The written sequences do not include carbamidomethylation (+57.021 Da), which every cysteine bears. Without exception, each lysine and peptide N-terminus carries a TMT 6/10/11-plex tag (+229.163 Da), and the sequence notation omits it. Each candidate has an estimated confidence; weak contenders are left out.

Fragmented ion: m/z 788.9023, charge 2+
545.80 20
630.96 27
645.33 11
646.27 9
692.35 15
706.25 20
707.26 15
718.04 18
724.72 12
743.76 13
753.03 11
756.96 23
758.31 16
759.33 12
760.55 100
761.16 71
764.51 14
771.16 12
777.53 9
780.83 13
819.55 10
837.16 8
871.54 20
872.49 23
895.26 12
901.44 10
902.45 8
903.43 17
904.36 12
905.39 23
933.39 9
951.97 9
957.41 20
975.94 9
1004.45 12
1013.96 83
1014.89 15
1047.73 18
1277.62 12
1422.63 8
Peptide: ACLALLPCCNR (0.90)
Chemical formula: C62[13C]4H114N19[15N]O18S3
Calculated mass: 1575.7887 Da
Precursor error: +0.9 ppm
Matched intensity: 10%
Backbone bonds with an ion: 3 of 10
Order not fixed by the main ion series: A1-A4, P7-R11
Assigned peaks:
706.25 → y_5
819.55 → y_6
645.33 → b_4
758.31 → b_5
871.54 → b_6

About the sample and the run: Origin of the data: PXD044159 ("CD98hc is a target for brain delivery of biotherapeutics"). The specimen is from Homo sapiens. Digestion protease: trypsin. Instrument and fragmentation method: Orbitrap Fusion, CID. The fragment scans are low resolution (about ±0.5 m/z).